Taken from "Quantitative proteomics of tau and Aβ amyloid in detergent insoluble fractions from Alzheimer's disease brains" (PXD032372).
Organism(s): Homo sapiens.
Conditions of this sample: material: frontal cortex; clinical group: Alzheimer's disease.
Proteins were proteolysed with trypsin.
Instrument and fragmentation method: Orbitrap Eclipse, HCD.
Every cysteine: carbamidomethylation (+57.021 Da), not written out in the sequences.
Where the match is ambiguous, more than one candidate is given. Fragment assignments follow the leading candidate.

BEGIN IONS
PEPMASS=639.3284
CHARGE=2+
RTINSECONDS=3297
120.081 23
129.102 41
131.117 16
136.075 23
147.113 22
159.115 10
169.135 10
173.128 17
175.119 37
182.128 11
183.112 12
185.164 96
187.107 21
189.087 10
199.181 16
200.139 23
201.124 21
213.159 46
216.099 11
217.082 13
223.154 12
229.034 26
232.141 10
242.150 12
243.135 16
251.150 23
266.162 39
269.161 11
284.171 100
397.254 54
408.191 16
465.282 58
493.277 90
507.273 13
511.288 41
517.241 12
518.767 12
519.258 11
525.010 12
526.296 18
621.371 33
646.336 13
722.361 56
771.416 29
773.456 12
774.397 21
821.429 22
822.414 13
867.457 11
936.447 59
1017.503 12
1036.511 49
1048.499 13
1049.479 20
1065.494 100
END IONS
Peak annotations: imm(F) (120.08) | y1 (175.12) | a2 (185.16) | b2 (213.16) | y2 (232.14) | y4 (507.27) | y6 (722.36) | y7 (821.43) | y8 (936.45) | y9 (1065.49)
Match: LVEDVTNFQGR [very high]
PTMs: none
Chemical formula: C55H88N16O19
Monoisotopic mass: 1276.6412 Da
Error: +0.8 ppm
Matched intensity: 30%
Backbone bonds with an ion: 7 of 10
Neutral mass: 1276.642 Da